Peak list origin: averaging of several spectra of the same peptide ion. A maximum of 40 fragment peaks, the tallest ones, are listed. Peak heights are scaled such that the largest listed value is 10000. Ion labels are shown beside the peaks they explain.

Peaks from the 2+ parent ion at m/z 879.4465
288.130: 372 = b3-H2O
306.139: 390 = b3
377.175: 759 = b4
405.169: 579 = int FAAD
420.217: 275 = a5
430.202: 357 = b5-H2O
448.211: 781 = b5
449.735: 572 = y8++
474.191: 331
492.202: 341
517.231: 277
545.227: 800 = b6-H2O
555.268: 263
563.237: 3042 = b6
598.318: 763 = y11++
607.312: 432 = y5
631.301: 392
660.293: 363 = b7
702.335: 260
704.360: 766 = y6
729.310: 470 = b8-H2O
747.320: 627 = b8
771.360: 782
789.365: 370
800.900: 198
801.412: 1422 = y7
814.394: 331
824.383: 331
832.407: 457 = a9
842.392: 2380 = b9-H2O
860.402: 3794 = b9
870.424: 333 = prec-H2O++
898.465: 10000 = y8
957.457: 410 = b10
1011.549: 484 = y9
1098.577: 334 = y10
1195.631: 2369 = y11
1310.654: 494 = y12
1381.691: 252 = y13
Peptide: ASFAADPSLPPPPSTFR
Probability correct: 99%
Chemical formula: C81H120N20O24; Bond coverage: 10 of 16; Order not shown by the fragments: A1-F3, P13-R17

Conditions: In terms of species, the sample is from Zea mays. Fragmentation = CID.